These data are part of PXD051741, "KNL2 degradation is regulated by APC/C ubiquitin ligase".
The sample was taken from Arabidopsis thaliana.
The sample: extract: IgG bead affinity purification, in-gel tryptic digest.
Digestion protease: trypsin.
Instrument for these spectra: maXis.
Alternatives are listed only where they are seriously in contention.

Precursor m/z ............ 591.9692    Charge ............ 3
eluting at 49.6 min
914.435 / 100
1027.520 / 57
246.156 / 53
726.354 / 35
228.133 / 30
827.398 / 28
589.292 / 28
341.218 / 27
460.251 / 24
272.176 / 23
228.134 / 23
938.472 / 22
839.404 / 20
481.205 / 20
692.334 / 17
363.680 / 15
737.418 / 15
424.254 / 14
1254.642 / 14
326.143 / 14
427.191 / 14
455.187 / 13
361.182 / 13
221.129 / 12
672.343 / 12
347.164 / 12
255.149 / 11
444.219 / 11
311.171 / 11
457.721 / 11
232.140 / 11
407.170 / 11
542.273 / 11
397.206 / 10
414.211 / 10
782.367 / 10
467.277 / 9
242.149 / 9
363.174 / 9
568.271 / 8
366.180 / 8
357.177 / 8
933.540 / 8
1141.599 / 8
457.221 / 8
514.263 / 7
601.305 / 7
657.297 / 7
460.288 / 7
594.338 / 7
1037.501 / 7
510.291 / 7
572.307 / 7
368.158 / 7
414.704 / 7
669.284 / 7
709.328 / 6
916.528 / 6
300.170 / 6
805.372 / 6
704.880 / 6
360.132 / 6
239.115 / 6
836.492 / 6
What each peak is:
- y2, 246.156
- y3, 361.182
- y4, 460.251
- y5, 589.292
- y6, 726.354
- y6(2+), 363.680
- y7, 827.398
- y7(2+), 414.211
- y8, 914.435
- y8(2+), 457.721
- y9, 1027.520
- y9(2+), 514.263
- y11, 1254.642
- b3, 407.170
- y6-NH3, 709.328
- internal-IN, 228.134
- internal-TH, 239.115
- internal-WI-CO, 272.176
- internal-WI, 300.170
- internal-STH, 326.143
- internal-INI, 341.218
- internal-THE, 368.158
- internal-STHE, 455.187
- internal-HEVD, 481.205
Proposed sequence: GYWINIISTHEVDAR, high
Calculated monoisotopic mass: 1772.8846 Da
Intensity explained: 57%
Cleavages seen: 10 of 14
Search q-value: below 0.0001
Residues the ladder does not order: G1-W3, N5-I6, A14-R15